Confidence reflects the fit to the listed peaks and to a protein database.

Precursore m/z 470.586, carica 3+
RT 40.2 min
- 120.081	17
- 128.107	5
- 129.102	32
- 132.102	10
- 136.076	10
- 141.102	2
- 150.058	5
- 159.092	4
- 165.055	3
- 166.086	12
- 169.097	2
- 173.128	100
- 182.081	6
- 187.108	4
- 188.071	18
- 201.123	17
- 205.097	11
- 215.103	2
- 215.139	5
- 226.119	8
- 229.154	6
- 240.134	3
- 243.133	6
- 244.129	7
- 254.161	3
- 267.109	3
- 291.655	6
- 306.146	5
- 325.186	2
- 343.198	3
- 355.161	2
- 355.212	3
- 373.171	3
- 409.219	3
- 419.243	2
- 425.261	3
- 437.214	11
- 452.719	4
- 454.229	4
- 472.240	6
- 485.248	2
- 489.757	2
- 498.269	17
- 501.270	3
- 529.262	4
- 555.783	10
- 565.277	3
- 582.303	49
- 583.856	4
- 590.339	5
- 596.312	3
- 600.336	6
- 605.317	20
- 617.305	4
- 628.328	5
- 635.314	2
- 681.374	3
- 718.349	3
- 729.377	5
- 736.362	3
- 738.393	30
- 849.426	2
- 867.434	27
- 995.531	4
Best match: SIVDKEGVPRFY
Posterior probability: 99%
Mods: none
Chemical formula: C65H100N16O19
Explained intensity: 63%
Bonds covered: 9 of 11
Residues the ladder does not order: S1-I2, R10-F11
Fragment ions:
- 120.081	17 = immonium F
- 128.107	5 = n/a
- 129.102	32 = n/a
- 132.102	10 = n/a
- 136.076	10 = immonium Y
- 141.102	2 = n/a
- 150.058	5 = n/a
- 159.092	4 = n/a
- 165.055	3 = n/a
- 166.086	12 = n/a
- 169.097	2 = n/a
- 173.128	100 = a2
- 182.081	6 = y1
- 187.108	4 = internal-VD-CO
- 188.071	18 = n/a
- 201.123	17 = b2
- 205.097	11 = n/a
- 215.103	2 = internal-VD
- 215.139	5 = n/a
- 226.119	8 = n/a
- 229.154	6 = n/a
- 240.134	3 = n/a
- 243.133	6 = n/a
- 244.129	7 = internal-DK
- 254.161	3 = internal-PR
- 267.109	3 = n/a
- 291.655	6 = y4(2+)
- 306.146	5 = n/a
- 325.186	2 = n/a
- 343.198	3 = internal-VDK
- 355.161	2 = internal-DKE-H2O
- 355.212	3 = n/a
- 373.171	3 = internal-DKE
- 409.219	3 = n/a
- 419.243	2 = n/a
- 425.261	3 = n/a
- 437.214	11 = n/a
- 452.719	4 = n/a
- 454.229	4 = n/a
- 472.240	6 = internal-VDKE
- 485.248	2 = y3
- 489.757	2 = y8-NH3(2+)
- 498.269	17 = y8(2+)
- 501.270	3 = n/a
- 529.262	4 = n/a
- 555.783	10 = y9(2+)
- 565.277	3 = y4-NH3
- 582.303	49 = y4
- 583.856	4 = n/a
- 590.339	5 = n/a
- 596.312	3 = y10-H2O(2+)
- 600.336	6 = n/a
- 605.317	20 = y10(2+)
- 617.305	4 = n/a
- 628.328	5 = n/a
- 635.314	2 = n/a
- 681.374	3 = y5
- 718.349	3 = n/a
- 729.377	5 = b7
- 736.362	3 = n/a
- 738.393	30 = y6
- 849.426	2 = y7-H2O
- 867.434	27 = y7
- 995.531	4 = y8

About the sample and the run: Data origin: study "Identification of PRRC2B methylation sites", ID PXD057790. This sample is of Homo sapiens origin. Recorded for this sample: strain: HEK 293T; extract: chymotrypsin digest. The proteins were cleaved with chymotrypsin. Run on Q Exactive, fragmented with HCD.